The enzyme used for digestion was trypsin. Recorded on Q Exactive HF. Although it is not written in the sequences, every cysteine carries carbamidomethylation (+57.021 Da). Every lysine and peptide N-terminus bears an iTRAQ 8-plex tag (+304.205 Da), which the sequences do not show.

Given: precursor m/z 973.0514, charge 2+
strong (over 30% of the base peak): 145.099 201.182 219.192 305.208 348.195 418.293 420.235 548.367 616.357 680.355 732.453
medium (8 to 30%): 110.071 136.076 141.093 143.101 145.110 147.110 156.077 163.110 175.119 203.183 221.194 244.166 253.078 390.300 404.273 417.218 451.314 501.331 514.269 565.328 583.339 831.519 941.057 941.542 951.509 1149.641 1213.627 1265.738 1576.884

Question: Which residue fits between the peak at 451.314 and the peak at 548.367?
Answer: The match is proline (P): gap 97.053, residue mass 97.053.

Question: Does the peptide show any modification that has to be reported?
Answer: Yes, the peptide is modified: oxidation on M2 and deamidation on N3.

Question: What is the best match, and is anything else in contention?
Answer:
1) IM[Oxidation]N[Deamidated]TFSVVPSPK, probability 0.99

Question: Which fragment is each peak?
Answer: {"451.31": "y1", "548.37": "y2", "732.45": "y4", "831.52": "y5", "1265.74": "y9", "418.29": "b1", "565.33": "b2", "680.36": "b3", "1213.63": "b8", "501.33": "b2-64", "616.36": "b3-64", "951.51": "b6-64", "1149.64": "b8-64", "390.30": "a1", "305.21": "cleaved tag"}

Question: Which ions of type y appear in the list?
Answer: y1, y2, y4, y5 and y9.